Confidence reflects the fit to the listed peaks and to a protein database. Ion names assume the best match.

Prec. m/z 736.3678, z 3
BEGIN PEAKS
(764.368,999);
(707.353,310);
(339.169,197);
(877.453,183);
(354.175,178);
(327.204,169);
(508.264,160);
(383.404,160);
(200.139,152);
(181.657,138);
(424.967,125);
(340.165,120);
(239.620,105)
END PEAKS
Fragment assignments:
  707.353 y7
  354.175 y7²⁺
  764.368 y8 +G
  877.453 y9 +L
  327.204 b3 +NLV
  200.139 a2
Best hit: NLVQSTTAAAGAGGMLGPYSGGAR (0.60); or other (0.40)

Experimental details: Sample source (organism): Arabidopsis thaliana. Sample details: material: leaf; extract: anti-GFP immunoprecipitate, on-bead tryptic digest. For digestion, trypsin was used. Mass spectrometer used: LTQ Orbitrap.